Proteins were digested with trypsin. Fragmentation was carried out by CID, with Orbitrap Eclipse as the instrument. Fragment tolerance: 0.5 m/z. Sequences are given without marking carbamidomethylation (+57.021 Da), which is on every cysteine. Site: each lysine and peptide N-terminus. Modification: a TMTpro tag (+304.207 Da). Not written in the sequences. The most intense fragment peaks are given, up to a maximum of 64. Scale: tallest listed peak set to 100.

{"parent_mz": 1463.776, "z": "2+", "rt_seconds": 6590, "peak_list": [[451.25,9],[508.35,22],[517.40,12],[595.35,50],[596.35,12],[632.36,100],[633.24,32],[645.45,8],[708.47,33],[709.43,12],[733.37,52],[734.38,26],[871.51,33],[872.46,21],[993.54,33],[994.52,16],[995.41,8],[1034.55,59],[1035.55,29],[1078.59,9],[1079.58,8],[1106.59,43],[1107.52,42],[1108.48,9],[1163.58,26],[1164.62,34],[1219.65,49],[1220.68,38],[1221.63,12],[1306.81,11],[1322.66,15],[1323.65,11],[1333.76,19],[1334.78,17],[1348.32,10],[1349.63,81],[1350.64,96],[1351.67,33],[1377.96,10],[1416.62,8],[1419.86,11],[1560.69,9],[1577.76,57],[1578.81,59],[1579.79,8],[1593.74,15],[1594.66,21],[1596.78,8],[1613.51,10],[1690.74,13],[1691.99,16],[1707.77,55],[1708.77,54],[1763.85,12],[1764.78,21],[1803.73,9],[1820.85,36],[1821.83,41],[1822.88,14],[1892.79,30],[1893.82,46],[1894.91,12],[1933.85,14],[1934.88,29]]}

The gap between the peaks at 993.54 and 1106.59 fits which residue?
The step is 113.05; leucine or isoleucine (L/I) has residue mass 113.08 and matches it.

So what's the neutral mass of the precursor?
Neutral mass = 2 × (m/z − 1.00728) = 2925.537 Da.

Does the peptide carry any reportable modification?
No, none.

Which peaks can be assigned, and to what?
451.25: y1
508.35: y2
517.40: b2
595.35: y3
596.35: y3 M+1
632.36: b3
633.24: b3 M+1
708.47: y4
709.43: y4 M+1
733.37: b4
734.38: b4 M+1
871.51: y5
872.46: y5 M+1
993.54: b6
994.52: b6 M+1
1034.55: y6
1035.55: y6 M+1
1078.59: a7
1106.59: b7
1163.58: y7
1219.65: b8
1220.68: b8 M+1
1333.76: b9
1334.78: b9 M+1
1349.63: y8
1560.69: b11-NH3
1577.76: b11
1578.81: b11 M+1
1593.74: y10
1690.74: y11-NH3
1707.77: y11
1708.77: y11 M+1
1763.85: b12
1803.73: y12-NH3
1820.85: y12
1821.83: y12 M+1
1892.79: b13
1933.85: y13

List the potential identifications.
VLDTPYLLNEDWEYYLSGK
Match confidence: very strong

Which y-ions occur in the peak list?
y1, y2, y3, y4, y5, y6, y7, y8, y10, y11, y12 and y13.